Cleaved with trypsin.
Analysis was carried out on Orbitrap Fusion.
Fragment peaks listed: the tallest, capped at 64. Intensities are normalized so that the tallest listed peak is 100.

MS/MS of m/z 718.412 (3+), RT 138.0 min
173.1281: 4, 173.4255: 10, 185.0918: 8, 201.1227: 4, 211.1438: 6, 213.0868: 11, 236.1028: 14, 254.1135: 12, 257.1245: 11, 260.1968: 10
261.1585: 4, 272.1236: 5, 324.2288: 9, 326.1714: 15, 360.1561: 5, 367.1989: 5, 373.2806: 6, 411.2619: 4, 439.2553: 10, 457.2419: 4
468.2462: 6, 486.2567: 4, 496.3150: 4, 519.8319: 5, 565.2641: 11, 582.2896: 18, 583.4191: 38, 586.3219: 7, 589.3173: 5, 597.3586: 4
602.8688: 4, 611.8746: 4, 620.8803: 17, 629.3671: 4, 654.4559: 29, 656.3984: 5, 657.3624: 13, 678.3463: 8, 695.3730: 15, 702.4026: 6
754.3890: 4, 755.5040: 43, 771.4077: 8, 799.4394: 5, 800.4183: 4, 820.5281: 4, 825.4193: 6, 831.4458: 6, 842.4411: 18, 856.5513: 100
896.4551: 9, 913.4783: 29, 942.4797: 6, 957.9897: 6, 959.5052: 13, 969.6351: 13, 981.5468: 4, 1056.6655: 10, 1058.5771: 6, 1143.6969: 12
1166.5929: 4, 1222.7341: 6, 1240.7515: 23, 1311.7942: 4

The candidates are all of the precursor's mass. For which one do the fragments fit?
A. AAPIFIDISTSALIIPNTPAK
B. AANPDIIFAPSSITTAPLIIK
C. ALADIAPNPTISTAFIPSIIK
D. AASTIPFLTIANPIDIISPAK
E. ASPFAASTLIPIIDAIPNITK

Choice B, AANPDIIFAPSSITTAPLIIK. Matched b and y ions stand at 0 for A, 18 for B, 2 for C, 0 for D and 1 for E.

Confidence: secure, 99%
Assignments:
856.55: y8
755.50: y7
583.42: y5
913.48: b9
654.46: y6
1240.75: y12
582.29: b6
842.44: b8
620.88: y12++
695.37: b7
326.17: PDI internal
969.64: y9
657.36: PDIIFA internal
254.11: PSS-H2O internal
1143.70: y11
565.26: b6-NH3
257.12: b3
213.09: PD internal
1056.67: y10
260.20: y2
439.26: PDII internal
896.46: b9-NH3
324.23: PLI internal
678.35: b7-NH3
185.09: PS internal
586.32: PDIIF internal
373.28: y3
211.14: PL internal
825.42: b8-NH3
1222.73: y12-H2O
272.12: PSS internal
656.40: y13++
519.83: y10-H2O++
1311.79: y13
201.12: SI internal
611.87: y12-H2O++
1166.59: b12-H2O
486.26: PSSIT internal
261.16: IF internal
173.13: SI-CO internal
Apparently also in the isolation window: ETFVQEIVDEVK/2 at m/z 718.37, with y5 589.32, y6 702.40, y7 831.45, y8 959.51, y9 1058.58